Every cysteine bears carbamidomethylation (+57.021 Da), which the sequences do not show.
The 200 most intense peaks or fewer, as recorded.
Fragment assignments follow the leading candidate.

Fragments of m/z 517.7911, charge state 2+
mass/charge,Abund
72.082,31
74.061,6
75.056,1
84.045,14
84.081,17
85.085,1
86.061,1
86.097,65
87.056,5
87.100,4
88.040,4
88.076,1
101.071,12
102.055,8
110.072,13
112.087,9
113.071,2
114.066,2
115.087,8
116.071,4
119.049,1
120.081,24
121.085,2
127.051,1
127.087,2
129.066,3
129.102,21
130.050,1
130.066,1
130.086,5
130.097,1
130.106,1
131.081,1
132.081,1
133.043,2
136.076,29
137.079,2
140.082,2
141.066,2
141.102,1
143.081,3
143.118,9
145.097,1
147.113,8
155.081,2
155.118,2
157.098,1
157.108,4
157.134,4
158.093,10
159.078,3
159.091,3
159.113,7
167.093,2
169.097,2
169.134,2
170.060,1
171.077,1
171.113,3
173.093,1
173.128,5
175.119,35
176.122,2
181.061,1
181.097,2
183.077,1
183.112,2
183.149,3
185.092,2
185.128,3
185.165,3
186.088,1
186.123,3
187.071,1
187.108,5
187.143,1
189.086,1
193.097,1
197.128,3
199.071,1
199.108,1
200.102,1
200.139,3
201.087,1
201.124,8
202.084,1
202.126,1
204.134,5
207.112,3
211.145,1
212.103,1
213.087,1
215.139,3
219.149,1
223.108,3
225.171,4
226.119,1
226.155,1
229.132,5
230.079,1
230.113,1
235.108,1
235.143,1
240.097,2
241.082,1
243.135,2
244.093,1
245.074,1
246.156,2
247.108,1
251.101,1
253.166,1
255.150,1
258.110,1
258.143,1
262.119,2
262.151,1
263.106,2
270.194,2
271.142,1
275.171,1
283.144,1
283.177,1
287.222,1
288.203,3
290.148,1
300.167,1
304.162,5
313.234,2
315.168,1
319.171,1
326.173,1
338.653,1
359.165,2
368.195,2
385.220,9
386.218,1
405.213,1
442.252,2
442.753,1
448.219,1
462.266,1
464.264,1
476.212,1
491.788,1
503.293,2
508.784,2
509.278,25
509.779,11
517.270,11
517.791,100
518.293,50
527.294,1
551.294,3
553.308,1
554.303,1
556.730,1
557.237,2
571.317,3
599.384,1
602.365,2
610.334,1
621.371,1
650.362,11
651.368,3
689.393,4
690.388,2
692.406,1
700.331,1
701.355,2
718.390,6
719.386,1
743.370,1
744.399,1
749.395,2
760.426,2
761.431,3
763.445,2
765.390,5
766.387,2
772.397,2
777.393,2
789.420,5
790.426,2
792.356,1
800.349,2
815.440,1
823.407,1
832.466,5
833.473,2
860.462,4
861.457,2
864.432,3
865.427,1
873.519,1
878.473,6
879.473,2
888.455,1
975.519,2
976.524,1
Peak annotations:
- y1+ +R, 175.12
- y2+ +A, 246.16
- y4+ +FA, 464.26
- y5+ +S, 551.29
- y6+ +V, 650.36
- y7+ +D, 765.39
- y8+ +L, 878.47
- b2+ +RL, 270.19
- b3+ +D, 385.22
- b5+ +VS, 571.32
- b6+ +F, 718.39
- b7+ +A, 789.42
- b8+ +A, 860.46
- y1-H2O+, 157.11
- y1-NH3+, 158.09
- y2-NH3+, 229.13
- y3-NH3+, 300.17
- b2-NH3+, 253.17
- b3-NH3+, 368.20
- b5-H2O+, 553.31
- b7-NH3+, 772.40
- a7+, 761.43
- a8+, 832.47
- precursor-H2O++, 508.78
- precursor-NH3++, 509.28
- precursor++, 517.79
- AA-CO internal, 115.09
- AA internal, 143.08
- VS-CO internal, 159.11
- VS-H2O internal, 169.10
- VS internal, 187.11
- SF-CO internal, 207.11
- SF internal, 235.11
- FAA internal, 290.15
- VSFA internal, 405.21
- immonium V, 72.08
- immonium L/I, 86.10
- immonium D, 88.04
- immonium R-NH3, 112.09
- immonium F, 120.08
- immonium L/I isotope, 87.10
- immonium F isotope, 121.09
- y1+ isotope, 176.12
- precursor-NH3++ isotope, 509.78
- precursor++ isotope, 518.29
- y6+ isotope, 651.37
- y7+ isotope, 766.39
- b7+ isotope, 790.43
- a8+ isotope, 833.47
- y8+ isotope, 879.47
Proposed peptide: RLDVSFAAR
How sure: 0.99
Modified residues: none
Formula: C45H75N15O13
Calculated monoisotopic mass: 1033.5669 Da
Precursor mass error: +0.7 ppm
Explained intensity: 57%
Protein: Uncharacterized protein (PHATRDRAFT_42650, B7FP22)
Neutral mass: 1033.568 Da
Stretches of unproven order: none

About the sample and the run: The sample is from Phaeodactylum tricornutum. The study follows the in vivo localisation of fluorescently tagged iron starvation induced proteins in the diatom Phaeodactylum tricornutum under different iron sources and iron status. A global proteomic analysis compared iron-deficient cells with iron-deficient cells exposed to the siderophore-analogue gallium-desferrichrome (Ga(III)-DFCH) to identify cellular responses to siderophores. Sample conditions: material: cells. The protein sample was treated with trypsin for digestion. Analysis was carried out on Q Exactive Plus.